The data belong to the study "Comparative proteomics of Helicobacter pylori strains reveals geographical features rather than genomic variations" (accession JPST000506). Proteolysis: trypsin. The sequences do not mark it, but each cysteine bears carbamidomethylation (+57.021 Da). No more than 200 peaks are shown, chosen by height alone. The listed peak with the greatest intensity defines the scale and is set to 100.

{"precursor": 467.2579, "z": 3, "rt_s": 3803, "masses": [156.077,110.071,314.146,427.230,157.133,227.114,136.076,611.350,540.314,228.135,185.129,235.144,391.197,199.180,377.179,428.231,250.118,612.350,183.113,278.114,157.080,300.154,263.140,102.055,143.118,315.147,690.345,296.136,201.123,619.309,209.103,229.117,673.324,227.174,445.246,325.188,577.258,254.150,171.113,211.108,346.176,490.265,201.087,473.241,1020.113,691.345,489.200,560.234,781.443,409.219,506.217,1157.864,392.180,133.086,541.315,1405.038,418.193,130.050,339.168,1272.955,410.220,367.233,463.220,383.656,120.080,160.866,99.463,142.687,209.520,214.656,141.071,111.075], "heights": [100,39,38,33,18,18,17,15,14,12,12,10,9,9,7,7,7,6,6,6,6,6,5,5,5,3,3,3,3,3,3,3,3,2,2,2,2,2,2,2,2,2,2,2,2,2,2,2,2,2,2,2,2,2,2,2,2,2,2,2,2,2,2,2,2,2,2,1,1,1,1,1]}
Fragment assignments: y1 +H at 156.08 | y2 +A at 227.11 | y3 +S at 314.15 | y4 +I at 427.23 | y5 +L at 540.31 | y6 +A at 611.35 | b2 +LN at 228.14 | b3 +Y at 391.20 | b4 +V at 490.27 | b5 +E at 619.31 | b6 +A at 690.35 | y2-H2O at 209.10 | y3-H2O at 296.14 | y4-H2O at 409.22 | b2-NH3 at 211.11 | b4-NH3 at 473.24 | b6-NH3 at 673.32 | int AV-CO at 143.12 | int AL-CO at 157.13 | int AV at 171.11 | int IS-H2O at 183.11 | int AL at 185.13 | int LI-CO at 199.18 | int EA at 201.09 | int IS at 201.12 | int LI at 227.17 | int VE at 229.12 | int YV-CO at 235.14 | int NY-CO at 250.12 | int YV at 263.14 | int NY at 278.11 | int VEA at 300.15 | int NYV at 377.18 | int YVE at 392.18 | int YVEA at 463.22 | imm. E at 102.06 | imm. H at 110.07 | imm. Y at 136.08 | imm. H 13C at 111.08 | y1 13C at 157.08 | y3 13C at 315.15 | y4 13C at 428.23 | y5 13C at 541.32 | y6 13C at 612.35 | b6 13C at 691.35
Best candidate: LNYVEAVALISAH
Reliability: secure, 99%
Other possibilities: none close
Theoretical neutral mass: 1398.7507 Da | Backbone bonds with an ion: 11 of 12 | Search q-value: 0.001 | From protein: Urease subunit alpha (ureA, P14916) | Protein positions: 30-42 | Cleavage: one end was not made by the enzyme | Order not fixed by the main ion series: L1-N2